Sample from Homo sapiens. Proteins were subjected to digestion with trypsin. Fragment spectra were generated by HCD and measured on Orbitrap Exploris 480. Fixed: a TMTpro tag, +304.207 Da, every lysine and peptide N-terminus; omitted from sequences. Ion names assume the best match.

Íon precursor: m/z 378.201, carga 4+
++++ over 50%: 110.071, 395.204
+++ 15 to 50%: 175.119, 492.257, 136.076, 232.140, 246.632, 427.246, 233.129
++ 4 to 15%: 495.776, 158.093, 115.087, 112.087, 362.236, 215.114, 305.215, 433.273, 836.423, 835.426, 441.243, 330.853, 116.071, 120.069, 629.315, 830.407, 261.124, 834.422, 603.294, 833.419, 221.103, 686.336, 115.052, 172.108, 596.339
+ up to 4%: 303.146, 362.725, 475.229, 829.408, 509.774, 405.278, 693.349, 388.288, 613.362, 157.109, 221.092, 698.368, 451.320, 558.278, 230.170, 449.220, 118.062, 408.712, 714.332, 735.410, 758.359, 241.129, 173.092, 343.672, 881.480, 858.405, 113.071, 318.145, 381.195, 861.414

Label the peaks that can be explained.
175.119 y1 +R | 232.140 y2 +G | 395.204 y3 +Y | 492.257 y4 +P | 246.632 y4 2+ | 629.315 y5 +H | 758.359 y6 +E | 362.236 b1 +G | 433.273 b2 +A | 596.339 b3 +Y | 881.480 b5 +RE | 441.243 b5 2+ | 509.774 b6 2+ +H | 157.109 y1-H2O | 158.093 y1-NH3 | 215.114 y2-NH3 | 475.229 y4-NH3 | 449.220 y7-NH3 2+ | 735.410 b4-NH3 | 405.278 a2 | 221.092 int(YG) | 233.129 int(PY-CO) | 261.124 int(PY) | 318.145 int(PYG) | 110.071 Imm-H | 112.087 Imm-R-NH3 | 136.076 Imm-Y | 305.215 intact tag

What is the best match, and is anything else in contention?
GAYREHPYGR
Estimated confidence: firm, 99%
Alternatives: none

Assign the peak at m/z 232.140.
Assignment for m/z 232.140: y2, i.e. the last 2 residues (GR), charge 1+.